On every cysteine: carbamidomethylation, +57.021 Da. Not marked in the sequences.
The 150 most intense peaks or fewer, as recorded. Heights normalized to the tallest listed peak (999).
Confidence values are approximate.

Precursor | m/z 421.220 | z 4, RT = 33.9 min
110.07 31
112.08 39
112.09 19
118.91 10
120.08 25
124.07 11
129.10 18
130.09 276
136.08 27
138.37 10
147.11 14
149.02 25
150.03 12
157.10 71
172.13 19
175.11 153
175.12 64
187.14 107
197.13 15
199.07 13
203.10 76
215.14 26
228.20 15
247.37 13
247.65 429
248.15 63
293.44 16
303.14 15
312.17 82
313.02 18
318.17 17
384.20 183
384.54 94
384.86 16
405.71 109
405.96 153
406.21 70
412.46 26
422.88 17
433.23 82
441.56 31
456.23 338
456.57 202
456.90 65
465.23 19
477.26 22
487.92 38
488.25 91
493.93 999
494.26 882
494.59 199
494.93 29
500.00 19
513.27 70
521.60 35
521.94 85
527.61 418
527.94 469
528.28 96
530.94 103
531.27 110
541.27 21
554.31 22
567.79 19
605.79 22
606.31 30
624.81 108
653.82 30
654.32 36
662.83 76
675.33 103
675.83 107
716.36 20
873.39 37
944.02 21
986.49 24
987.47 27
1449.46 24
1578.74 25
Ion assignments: 175.12: y1 | 247.65: y3²⁺ | 312.17: y4²⁺ | 433.23: y6²⁺ | 384.20: y8³⁺ | 456.23: y10³⁺ | 493.93: y11³⁺ | 527.61: y12³⁺ | 203.10: b2 | 477.26: y3-NH3 | 606.31: y4-NH3 | 624.81: y9-NH3²⁺ | 675.33: y10-NH3²⁺ | 175.11: a2 | 187.14: int(TL-CO) | 197.13: int(TL-H2O) | 215.14: int(TL) | 528.28: int(RELE) | 112.09: R-NH3 immonium | 136.08: Y immonium | 248.15: y3²⁺ 13C | 384.54: y8³⁺ 13C | 456.57: y10³⁺ 13C | 456.90: y10³⁺ 13C2 | 494.26: y11³⁺ 13C | 494.59: y11³⁺ 13C2 | 494.93: y11³⁺ 13C3 | 527.94: y12³⁺ 13C | 675.83: y10-NH3²⁺ 13C
Suggested sequence: TTLTDRELEEYRR
Match confidence: almost certain
Modified residues: none; Chemical formula: C70H116N22O26; Share of listed intensity explained: 73%; Bond coverage: 8 of 12; Taxon: Homo sapiens; Stretches of unproven order: T4-D5, R6-E7, L8-E9, Y11-R12

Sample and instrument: The sample derives from Homo sapiens. Ions fragmented via HCD.